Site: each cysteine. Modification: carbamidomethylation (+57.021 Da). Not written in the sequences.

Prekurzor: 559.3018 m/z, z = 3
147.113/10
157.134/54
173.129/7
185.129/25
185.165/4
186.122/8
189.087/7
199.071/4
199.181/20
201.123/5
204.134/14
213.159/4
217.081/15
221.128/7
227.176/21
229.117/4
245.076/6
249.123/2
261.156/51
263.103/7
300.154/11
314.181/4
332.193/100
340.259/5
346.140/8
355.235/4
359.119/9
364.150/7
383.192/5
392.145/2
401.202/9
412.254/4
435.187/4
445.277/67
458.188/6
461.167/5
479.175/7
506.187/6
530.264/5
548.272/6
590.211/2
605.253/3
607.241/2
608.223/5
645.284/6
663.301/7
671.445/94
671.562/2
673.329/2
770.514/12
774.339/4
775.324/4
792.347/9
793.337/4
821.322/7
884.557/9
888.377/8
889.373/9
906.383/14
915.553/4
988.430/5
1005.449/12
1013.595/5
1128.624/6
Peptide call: ALDTFDENVILIAGGK - 0.99
Modified residues: none
Chemical formula: C75H122N18O25
Calculated monoisotopic mass: 1674.8829 Da
Intensity explained: 92%
Protein match: UDP-N-acetylmuramoylalanine--D-glutamate ligase (murD, Q6MIF8)
Protein positions: 354-369
Protein's organism: Bdellovibrio bacteriovorus
Residues the ladder does not order: A1-L2
Peak assignments:
147.113/10 y1+
157.134/54 a2+
173.129/7 ?
185.129/25 b2+
185.165/4 internal-VI-CO
186.122/8 y2-H2O+
189.087/7 internal-DT-CO
199.071/4 internal-DT-H2O
199.181/20 internal-IL-CO
201.123/5 internal-LD-CO
204.134/14 y2+
213.159/4 internal-VI
217.081/15 internal-DT
221.128/7 internal-TF-CO
227.176/21 internal-IL
229.117/4 internal-LD
245.076/6 internal-DE
249.123/2 internal-TF
261.156/51 y3+
263.103/7 internal-FD
300.154/11 b3+
314.181/4 y4-H2O+
332.193/100 y4+
340.259/5 internal-ILI
346.140/8 internal-DTF-H2O
355.235/4 internal-LIAG
359.119/9 internal-DEN
364.150/7 internal-DTF
383.192/5 b4-H2O+
392.145/2 internal-FDE
401.202/9 b4+
412.254/4 ?
435.187/4 ?
445.277/67 y5+
458.188/6 internal-DENV
461.167/5 ?
479.175/7 internal-DTFD
506.187/6 internal-FDEN
530.264/5 b5-H2O+
548.272/6 b5+
590.211/2 ?
605.253/3 ?
607.241/2 ?
608.223/5 ?
645.284/6 b6-H2O+
663.301/7 b6+
671.445/94 y7+
671.562/2 ?
673.329/2 ?
770.514/12 y8+
774.339/4 ?
775.324/4 ?
792.347/9 b7+
793.337/4 ?
821.322/7 ?
884.557/9 y9+
888.377/8 b8-H2O+
889.373/9 b8-H2O+ isotope
906.383/14 b8+
915.553/4 ?
988.430/5 b9-NH3+
1005.449/12 b9+
1013.595/5 y10+
1128.624/6 y11+

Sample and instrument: Conditions of this sample: organism: Bdellovibrio bacteriovorus; material: cells; extract: whole cell extract; method: Q Exactive, HCD, 120 min gradient. The peptides result from digestion with trypsin. Spectra were acquired by HCD fragmentation.